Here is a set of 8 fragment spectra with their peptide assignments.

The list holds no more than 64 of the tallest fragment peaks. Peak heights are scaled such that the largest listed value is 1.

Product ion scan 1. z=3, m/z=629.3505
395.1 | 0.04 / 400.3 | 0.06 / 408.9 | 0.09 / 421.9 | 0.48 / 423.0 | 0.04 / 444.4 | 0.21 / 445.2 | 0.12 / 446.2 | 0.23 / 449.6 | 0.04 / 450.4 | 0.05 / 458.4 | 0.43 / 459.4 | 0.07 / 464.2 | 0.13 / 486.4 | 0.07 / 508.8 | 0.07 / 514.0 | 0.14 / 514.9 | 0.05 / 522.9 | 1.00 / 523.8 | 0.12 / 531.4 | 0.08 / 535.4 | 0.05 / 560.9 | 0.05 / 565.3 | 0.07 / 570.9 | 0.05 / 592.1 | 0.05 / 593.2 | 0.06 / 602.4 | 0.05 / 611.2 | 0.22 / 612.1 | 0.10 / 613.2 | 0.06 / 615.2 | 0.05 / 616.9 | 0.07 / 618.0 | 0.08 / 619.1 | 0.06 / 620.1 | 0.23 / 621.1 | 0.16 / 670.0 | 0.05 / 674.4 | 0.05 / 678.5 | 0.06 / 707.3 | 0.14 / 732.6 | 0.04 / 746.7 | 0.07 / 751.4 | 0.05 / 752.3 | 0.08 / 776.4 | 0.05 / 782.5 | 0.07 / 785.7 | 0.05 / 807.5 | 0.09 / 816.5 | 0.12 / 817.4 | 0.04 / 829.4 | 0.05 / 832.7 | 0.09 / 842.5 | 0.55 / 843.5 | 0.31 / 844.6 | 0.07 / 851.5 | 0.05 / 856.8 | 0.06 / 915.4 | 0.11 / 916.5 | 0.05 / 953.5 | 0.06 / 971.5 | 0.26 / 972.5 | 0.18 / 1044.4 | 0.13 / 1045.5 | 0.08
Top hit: IDRPGNYVEPTIITGLK [0.99]
Ions assigned: 408.9 is b7 2+ | 421.9 is y8 2+ | 458.4 is b8 2+ | 464.2 is b4-H2O | 486.4 is y9 2+ | 522.9 is b9 2+ | 531.4 is y5 | 674.4 is y12 2+ | 751.4 is y14 2+ | 816.5 is b7 | 817.4 is b7 M+1 | 829.4 is y15 2+ | 842.5 is y8 | 843.5 is y8 M+1 | 915.4 is b8 | 916.5 is b8 M+1 | 971.5 is y9 | 972.5 is y9 M+1 | 1044.4 is b9 | 1045.5 is b9 M+1

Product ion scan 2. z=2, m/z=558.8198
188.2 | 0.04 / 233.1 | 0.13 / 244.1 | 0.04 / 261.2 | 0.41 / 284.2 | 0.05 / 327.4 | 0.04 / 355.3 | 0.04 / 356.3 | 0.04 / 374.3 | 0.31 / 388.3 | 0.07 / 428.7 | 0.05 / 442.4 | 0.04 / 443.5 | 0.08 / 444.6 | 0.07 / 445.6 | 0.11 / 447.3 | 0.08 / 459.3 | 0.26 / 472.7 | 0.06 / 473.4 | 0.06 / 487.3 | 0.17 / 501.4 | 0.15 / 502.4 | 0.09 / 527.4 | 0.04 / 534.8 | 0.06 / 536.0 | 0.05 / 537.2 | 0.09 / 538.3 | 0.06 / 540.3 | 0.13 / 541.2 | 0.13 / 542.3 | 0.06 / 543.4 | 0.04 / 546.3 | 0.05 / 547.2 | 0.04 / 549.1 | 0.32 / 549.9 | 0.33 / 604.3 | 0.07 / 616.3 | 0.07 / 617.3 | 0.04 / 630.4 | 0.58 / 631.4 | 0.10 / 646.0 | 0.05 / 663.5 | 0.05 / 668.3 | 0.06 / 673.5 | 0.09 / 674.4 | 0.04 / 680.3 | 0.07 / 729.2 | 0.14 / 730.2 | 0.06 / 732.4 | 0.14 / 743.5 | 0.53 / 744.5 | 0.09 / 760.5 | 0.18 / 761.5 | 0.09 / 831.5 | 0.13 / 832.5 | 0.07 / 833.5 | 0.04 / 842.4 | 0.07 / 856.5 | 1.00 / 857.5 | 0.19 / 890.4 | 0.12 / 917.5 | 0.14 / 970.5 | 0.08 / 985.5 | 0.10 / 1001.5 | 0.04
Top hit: MELIEILQK [0.99]
Ions assigned: 233.1 is a2 | 261.2 is b2 | 374.3 is b3 | 388.3 is y3 | 459.3 is a4 | 487.3 is b4 | 501.4 is y4 | 549.9 is precursor-H2O 2+ | 616.3 is b5 | 630.4 is y5 | 631.4 is y5 M+1 | 729.2 is b6 | 730.2 is b6 M+1 | 743.5 is y6 | 744.5 is y6 M+1 | 842.4 is b7 | 856.5 is y7 | 857.5 is y7 M+1 | 970.5 is b8 | 985.5 is y8

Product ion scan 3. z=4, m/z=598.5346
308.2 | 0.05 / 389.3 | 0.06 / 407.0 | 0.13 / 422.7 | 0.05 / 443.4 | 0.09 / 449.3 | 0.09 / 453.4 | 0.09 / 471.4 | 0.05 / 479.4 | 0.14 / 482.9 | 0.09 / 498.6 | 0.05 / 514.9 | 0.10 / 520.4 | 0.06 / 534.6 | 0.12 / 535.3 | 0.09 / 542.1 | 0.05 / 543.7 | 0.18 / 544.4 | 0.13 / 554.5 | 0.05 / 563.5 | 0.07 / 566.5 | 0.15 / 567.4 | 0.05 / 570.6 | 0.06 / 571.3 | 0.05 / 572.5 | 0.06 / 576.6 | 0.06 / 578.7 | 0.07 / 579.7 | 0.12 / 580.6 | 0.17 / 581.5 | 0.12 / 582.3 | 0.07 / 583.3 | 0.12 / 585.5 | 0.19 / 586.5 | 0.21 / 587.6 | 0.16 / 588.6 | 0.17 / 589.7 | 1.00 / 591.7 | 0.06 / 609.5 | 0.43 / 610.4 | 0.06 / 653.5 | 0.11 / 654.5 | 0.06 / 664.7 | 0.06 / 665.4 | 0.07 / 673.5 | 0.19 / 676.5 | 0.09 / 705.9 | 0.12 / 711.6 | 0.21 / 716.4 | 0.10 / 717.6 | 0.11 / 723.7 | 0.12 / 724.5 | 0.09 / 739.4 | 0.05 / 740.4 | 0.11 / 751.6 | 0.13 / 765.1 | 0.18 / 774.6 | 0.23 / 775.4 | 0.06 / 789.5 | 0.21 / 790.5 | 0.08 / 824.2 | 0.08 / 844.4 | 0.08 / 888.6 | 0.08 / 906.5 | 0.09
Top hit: VC(+57.02)ANHYVTTQMELKPNAGSDR [0.99]
Ions assigned: 479.4 is y9 2+ | 609.5 is y11 2+ | 653.5 is b11 2+ or b17 3+ | 673.5 is y12 2+ | 711.6 is y19 3+ | 716.4 is y7 | 723.7 is y13 2+ | 774.6 is y14 2+ or b13 2+ | 824.2 is y15 2+

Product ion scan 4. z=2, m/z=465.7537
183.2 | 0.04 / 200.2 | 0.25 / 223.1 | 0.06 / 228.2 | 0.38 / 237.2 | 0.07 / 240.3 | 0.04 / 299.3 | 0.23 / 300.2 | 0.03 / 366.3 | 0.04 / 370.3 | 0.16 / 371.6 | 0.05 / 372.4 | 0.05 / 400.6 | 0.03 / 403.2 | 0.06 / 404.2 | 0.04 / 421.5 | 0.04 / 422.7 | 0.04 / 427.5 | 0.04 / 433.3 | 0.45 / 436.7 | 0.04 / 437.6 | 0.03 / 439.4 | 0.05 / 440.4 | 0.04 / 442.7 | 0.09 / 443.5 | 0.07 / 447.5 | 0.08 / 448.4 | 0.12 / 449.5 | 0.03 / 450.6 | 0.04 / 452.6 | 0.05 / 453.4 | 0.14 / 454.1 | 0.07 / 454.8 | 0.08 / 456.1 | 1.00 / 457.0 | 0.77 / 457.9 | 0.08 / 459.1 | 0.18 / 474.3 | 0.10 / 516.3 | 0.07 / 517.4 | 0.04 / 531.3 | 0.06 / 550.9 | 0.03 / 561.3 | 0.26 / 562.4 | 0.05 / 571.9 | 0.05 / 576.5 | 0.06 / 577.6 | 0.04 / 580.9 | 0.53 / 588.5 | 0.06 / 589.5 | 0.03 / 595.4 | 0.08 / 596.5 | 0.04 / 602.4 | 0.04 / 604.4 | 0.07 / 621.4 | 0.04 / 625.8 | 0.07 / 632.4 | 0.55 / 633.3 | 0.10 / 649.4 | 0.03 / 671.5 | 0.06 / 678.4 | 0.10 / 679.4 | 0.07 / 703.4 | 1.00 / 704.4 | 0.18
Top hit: NLAASAEVR [0.99]
Ions assigned: 200.2 is a2 | 228.2 is b2 | 299.3 is b3 | 370.3 is b4 | 403.2 is y3 | 474.3 is y4 | 561.3 is y5 | 562.4 is y5 M+1 | 632.4 is y6 | 633.3 is y6 M+1 | 703.4 is y7 | 704.4 is y7 M+1

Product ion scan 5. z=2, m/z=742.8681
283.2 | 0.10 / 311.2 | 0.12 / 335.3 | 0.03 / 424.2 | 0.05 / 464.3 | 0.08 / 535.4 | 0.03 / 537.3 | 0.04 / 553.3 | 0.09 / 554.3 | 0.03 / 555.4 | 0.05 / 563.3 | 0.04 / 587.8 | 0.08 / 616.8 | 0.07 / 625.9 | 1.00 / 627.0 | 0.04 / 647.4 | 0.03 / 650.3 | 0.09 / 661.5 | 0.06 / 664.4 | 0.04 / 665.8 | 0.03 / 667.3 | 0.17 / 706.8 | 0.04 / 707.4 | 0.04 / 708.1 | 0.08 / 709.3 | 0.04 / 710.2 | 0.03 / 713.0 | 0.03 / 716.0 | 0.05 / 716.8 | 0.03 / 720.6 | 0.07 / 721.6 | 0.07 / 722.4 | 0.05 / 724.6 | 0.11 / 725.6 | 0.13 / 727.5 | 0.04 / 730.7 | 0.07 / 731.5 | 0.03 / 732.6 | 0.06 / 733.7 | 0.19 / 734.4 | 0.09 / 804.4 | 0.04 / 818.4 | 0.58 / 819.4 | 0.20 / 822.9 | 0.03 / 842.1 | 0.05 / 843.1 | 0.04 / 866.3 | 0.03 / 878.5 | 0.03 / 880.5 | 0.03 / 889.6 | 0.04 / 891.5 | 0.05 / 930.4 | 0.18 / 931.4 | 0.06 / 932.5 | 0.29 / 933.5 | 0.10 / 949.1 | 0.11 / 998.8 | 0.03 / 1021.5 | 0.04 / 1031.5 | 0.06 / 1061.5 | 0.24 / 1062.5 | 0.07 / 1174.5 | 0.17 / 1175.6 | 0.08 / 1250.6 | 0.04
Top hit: YFIENPGTVESTK [0.99]
Ions assigned: 283.2 is a2 | 311.2 is b2 | 335.3 is y3 | 424.2 is b3 | 464.3 is y4 | 553.3 is b4 | 554.3 is b4 M+1 | 563.3 is y5 | 647.4 is y6-NH3 | 650.3 is b5-NH3 | 664.4 is y6 | 667.3 is b5 | 733.7 is precursor-H2O 2+ | 804.4 is b7-NH3 | 818.4 is y8 | 819.4 is y8 M+1 | 932.5 is y9 | 933.5 is y9 M+1 | 1021.5 is b9 | 1061.5 is y10 | 1062.5 is y10 M+1 | 1174.5 is y11 | 1175.6 is y11 M+1

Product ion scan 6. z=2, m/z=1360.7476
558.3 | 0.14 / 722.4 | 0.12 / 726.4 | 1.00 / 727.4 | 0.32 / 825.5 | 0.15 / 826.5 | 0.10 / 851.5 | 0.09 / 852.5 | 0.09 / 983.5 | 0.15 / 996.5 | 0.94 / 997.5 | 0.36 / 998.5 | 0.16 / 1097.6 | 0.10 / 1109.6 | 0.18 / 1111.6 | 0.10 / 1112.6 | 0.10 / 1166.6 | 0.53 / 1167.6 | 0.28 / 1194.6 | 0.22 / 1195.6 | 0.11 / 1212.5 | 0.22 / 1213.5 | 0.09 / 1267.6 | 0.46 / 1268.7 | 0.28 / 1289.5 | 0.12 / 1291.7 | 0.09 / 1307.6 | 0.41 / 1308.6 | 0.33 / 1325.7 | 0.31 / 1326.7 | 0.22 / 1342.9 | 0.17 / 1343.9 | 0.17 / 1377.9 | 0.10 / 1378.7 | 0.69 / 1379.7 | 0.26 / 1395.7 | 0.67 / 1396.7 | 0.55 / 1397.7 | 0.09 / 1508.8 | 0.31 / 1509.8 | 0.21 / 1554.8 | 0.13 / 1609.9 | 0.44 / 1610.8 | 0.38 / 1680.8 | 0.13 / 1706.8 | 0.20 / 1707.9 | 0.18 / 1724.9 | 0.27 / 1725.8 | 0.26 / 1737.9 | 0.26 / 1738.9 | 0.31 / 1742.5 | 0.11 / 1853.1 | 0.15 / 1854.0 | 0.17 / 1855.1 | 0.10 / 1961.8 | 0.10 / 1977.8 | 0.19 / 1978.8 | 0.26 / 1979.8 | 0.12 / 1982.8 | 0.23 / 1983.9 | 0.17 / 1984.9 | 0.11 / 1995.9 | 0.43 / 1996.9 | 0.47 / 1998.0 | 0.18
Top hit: LIADNLVEDGATIQTGIGNVPAAVLQK [0.99]
Ions assigned: 558.3 is y5 | 722.4 is b7-NH3 | 726.4 is y7 | 727.4 is y7 M+1 | 825.5 is y8 | 826.5 is y8 M+1 | 851.5 is b8-NH3 | 983.5 is b9 | 996.5 is y10 | 997.5 is y10 M+1 | 1097.6 is y22 2+ | 1109.6 is y11 | 1111.6 is b11 | 1166.6 is y12 | 1167.6 is y12 M+1 | 1194.6 is b12-H2O | 1212.5 is b12 | 1213.5 is b12 M+1 | 1267.6 is y13 | 1268.7 is y13 M+1 | 1307.6 is b13-H2O | 1308.6 is b13-H2O M+1 | 1325.7 is b13 | 1326.7 is b13 M+1 | 1378.7 is y14-NH3 | 1379.7 is y14-NH3 M+1 | 1395.7 is y14 | 1396.7 is y14 M+1 | 1508.8 is y15 | 1509.8 is y15 M+1 | 1554.8 is b15 | 1609.9 is y16 | 1610.8 is y16 M+1 | 1680.8 is y17 | 1706.8 is b17-H2O | 1707.9 is b17-H2O M+1 | 1724.9 is b17 | 1725.8 is b17 M+1 | 1737.9 is y18 | 1738.9 is y18 M+1

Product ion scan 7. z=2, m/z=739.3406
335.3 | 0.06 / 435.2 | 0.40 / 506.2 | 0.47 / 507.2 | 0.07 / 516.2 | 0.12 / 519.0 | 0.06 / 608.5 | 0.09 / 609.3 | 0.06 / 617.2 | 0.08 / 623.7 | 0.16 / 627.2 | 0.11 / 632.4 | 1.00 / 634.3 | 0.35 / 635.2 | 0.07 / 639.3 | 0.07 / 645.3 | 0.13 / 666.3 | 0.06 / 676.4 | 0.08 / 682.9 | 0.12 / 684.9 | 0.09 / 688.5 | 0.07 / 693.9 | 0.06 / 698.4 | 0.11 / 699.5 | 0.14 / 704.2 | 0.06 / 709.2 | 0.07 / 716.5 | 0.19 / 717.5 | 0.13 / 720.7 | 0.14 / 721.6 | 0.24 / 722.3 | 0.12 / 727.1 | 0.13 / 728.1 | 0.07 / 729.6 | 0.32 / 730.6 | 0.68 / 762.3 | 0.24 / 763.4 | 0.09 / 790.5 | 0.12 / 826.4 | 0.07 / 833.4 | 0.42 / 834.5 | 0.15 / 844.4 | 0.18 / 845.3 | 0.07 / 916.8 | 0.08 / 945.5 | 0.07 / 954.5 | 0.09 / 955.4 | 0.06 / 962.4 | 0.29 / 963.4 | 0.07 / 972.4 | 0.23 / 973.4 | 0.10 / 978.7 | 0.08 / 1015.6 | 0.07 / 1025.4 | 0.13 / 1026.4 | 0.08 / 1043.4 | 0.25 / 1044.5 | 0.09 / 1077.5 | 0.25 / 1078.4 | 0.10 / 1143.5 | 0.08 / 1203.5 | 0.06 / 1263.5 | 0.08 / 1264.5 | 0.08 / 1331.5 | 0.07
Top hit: LTWDEAQQAC(+57.02)QK [0.99]
Ions assigned: 435.2 is y3 | 506.2 is y4 | 507.2 is y4 M+1 | 516.2 is b4 | 627.2 is b5-H2O | 632.4 is y10 2+ | 634.3 is y5 | 635.2 is y5 M+1 | 645.3 is b5 | 682.9 is y11 2+ | 698.4 is b6-H2O | 716.5 is b6 | 730.6 is precursor-H2O 2+ | 762.3 is y6 | 763.4 is y6 M+1 | 826.4 is b7-H2O | 833.4 is y7 | 834.5 is y7 M+1 | 844.4 is b7 | 845.3 is b7 M+1 | 945.5 is y8-NH3 | 954.5 is b8-H2O | 962.4 is y8 | 963.4 is y8 M+1 | 972.4 is b8 | 973.4 is b8 M+1 | 1015.6 is a9 | 1025.4 is b9-H2O | 1043.4 is b9 | 1044.5 is b9 M+1 | 1077.5 is y9 | 1078.4 is y9 M+1 | 1203.5 is b10 | 1263.5 is y10 | 1264.5 is y10 M+1 | 1331.5 is b11

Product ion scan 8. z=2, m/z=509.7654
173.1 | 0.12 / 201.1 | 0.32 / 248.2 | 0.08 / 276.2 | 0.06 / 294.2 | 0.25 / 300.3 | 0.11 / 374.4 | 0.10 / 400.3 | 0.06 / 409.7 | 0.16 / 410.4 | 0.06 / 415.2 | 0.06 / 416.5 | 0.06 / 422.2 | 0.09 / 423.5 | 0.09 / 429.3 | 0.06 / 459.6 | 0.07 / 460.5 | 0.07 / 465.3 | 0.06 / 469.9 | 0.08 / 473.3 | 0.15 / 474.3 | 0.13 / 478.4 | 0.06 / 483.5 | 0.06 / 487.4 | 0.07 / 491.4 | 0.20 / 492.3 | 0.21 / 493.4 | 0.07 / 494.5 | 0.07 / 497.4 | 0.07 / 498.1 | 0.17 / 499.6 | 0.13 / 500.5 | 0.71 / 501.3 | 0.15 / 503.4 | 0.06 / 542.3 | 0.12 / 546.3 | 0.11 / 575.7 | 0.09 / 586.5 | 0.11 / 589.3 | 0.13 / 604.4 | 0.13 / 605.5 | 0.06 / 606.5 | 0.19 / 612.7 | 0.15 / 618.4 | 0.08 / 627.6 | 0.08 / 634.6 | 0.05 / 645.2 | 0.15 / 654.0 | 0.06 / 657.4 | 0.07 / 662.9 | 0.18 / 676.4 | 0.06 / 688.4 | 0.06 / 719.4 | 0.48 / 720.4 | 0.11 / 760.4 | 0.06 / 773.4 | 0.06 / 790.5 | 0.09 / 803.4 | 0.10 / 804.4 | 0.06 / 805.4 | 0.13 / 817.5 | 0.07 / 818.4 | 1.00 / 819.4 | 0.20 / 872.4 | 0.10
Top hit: AEVDMVQVK [0.99]
Ions assigned: 173.1 is a2 | 201.1 is b2 | 300.3 is b3 | 374.4 is y3 | 409.7 is y7 2+ | 415.2 is b4 | 473.3 is y4 | 500.5 is precursor-H2O 2+ | 546.3 is b5 | 604.4 is y5 | 605.5 is y5 M+1 | 645.2 is b6 | 719.4 is y6 | 720.4 is y6 M+1 | 773.4 is b7 | 818.4 is y7 | 819.4 is y7 M+1 | 872.4 is b8

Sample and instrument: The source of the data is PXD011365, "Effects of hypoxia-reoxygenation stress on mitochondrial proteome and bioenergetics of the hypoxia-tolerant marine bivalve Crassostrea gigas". The specimen is from Magallana gigas. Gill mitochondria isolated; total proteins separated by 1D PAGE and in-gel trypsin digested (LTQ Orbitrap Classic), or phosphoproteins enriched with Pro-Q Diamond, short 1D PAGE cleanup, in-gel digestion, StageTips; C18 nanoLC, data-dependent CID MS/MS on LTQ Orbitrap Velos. enzyme=trypsin. Fragment m/z values are accurate only to about 0.5.